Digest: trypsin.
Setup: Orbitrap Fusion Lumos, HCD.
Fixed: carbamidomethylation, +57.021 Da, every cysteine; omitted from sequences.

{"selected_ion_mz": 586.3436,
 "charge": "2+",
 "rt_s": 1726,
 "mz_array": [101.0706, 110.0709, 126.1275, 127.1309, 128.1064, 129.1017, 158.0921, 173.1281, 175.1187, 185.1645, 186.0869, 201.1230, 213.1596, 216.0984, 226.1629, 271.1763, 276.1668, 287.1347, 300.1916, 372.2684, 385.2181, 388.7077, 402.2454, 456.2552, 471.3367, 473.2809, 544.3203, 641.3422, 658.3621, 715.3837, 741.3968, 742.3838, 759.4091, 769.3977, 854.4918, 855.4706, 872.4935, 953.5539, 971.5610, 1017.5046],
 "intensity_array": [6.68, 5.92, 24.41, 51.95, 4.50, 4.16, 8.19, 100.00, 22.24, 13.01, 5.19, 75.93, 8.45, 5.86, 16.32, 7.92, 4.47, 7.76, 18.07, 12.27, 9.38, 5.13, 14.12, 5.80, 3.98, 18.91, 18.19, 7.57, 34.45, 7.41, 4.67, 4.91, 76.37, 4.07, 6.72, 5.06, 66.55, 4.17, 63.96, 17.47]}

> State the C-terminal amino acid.
It is arginine (R).

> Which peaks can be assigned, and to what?
y1 at 175.1187, y4 at 402.2454, y5 at 473.2809, y6 at 544.3203, y7 at 658.3621, y8 at 759.4091, y9 at 872.4935, y10 at 971.5610, b2 at 201.1230, b3 at 300.1916, y1-NH3 at 158.0921, y2-NH3 at 271.1763, y4-NH3 at 385.2181, y5-NH3 at 456.2552, y7-NH3 at 641.3422, y8-H2O at 741.3968, y8-NH3 at 742.3838, y9-NH3 at 855.4706, y10-H2O at 953.5539, a2 at 173.1281, VL-CO internal at 185.1645, NA internal at 186.0869, VL internal at 213.1596, TN internal at 216.0984, TNA internal at 287.1347

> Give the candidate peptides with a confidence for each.
TVVLTNAAGGLR
Confidence: almost certain

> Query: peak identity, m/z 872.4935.
What appears at m/z 872.4935 is y9, namely the last 9 residues (LTNAAGGLR), charge 1+.

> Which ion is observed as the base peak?
That's a2 at m/z 173.1281, in other words the first 2 residues (TV), charge 1+, minus CO.